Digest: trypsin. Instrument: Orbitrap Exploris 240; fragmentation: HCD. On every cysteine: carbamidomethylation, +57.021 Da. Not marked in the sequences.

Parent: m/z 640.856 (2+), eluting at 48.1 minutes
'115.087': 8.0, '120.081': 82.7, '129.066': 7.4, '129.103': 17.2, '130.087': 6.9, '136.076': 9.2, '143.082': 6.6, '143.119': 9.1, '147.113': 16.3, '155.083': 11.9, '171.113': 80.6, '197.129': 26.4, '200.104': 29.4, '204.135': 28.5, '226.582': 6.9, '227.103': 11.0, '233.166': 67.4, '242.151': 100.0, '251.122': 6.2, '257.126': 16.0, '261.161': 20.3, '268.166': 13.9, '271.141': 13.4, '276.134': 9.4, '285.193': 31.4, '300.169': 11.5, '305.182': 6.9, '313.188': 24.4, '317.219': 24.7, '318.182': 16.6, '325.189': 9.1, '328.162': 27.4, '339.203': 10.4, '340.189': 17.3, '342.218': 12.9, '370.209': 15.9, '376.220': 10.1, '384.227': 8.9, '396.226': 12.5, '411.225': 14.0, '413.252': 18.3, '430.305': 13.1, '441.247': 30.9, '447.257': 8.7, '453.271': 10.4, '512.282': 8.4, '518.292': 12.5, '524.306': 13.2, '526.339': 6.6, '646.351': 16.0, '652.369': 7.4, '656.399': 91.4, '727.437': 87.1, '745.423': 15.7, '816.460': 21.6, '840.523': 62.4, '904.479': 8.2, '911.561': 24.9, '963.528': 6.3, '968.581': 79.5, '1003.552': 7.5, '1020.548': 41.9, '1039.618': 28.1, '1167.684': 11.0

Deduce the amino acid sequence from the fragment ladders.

The neutral mass calculated from the precursor m/z 640.856 and charge 2+ is 1279.697 Da.

In the y series, reading runs from the C-terminus and begins at water plus a proton (19.018):
y1 147.113: +128.095 = K
y2 204.135: +57.022 = G
y3 305.182: +101.047 = T
y4 376.220: +71.038 = A
y5 447.257: +71.037 = A
y6 518.292: +71.035 = A
y7 646.351: +128.059 = Q
y8 745.423: +99.072 = V
y9 816.460: +71.037 = A
y10 963.528: +147.068 = F
y11 1020.548: +57.020 = G
From the final y ion to the whole peptide (MH+): 260.16 = a mass that would fit F + L/I

b ions: N-terminus first, starting mass one proton (1.007):
b2 261.161: +260.154 = a mass that would fit F + L/I
b3 318.182: +57.021 = G

So far the sequence reads [260.154 Da]GFAVQAAATGK, with masses in place of the unread parts.

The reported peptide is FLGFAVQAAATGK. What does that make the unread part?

260.154 = FL (calculated 260.152)
Calculated mass 1279.692 Da; observed 1279.697 Da.

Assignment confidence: high, 99%
Matched peaks: 147.113 = y_1, 204.135 = y_2, 305.182 = y_3, 376.220 = y_4, 447.257 = y_5, 518.292 = y_6, 646.351 = y_7, 745.423 = y_8, 816.460 = y_9, 963.528 = y_10, 1020.548 = y_11, 261.161 = b_2, 318.182 = b_3, 129.103 = y_1-H2O, 130.087 = y_1-NH3, 300.169 = b_3-H2O, 233.166 = a_2, 271.141 = internal-QAA, 276.134 = internal-GFA, 370.209 = internal-AVQA, 120.081 = imm F